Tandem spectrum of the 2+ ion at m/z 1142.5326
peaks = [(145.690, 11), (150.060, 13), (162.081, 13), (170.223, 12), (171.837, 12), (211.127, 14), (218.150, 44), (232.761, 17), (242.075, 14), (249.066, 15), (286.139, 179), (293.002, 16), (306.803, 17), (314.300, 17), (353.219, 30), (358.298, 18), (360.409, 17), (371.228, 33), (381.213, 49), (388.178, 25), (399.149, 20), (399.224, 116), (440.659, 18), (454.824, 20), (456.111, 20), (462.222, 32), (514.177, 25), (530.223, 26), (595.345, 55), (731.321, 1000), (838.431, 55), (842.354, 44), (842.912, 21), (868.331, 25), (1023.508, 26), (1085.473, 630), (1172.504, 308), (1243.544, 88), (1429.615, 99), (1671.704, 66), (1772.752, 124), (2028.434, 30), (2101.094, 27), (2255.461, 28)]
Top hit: EGVILTNENAASPEQPGDEDAK
Conf.: fairly high, 90%
Runners-up: none close
Modified residues: none
Calculated mass: 2283.0503 Da
Precursor error: +0.2 ppm
Matched intensity: 83%
Peaks accounted for:
m/z 218.150: y2
m/z 462.222: y4
m/z 731.321: y7
m/z 1085.473: y10
m/z 1172.504: y11
m/z 1243.544: y12
m/z 1671.704: y16
m/z 1772.752: y17
m/z 286.139: b3
m/z 399.224: b4
m/z 842.354: y8-NH3
m/z 381.213: b4-H2O
m/z 595.345: b6-H2O
m/z 838.431: b8-H2O
m/z 1023.508: b10-H2O
m/z 371.228: a4
m/z 399.149: internal PGDE
m/z 514.177: internal PGDED

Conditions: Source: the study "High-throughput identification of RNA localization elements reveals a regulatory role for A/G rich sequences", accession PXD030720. The sample is from Mus musculus. The sample: material: RNA pull-down eluate from differentiated neuronal cell lysate; extract: desthiobiotinylated RNA affinity purification. For digestion, trypsin was used. Instrument | Q Exactive HF. Charge deconvolution was applied to those fragments whose charge was readable.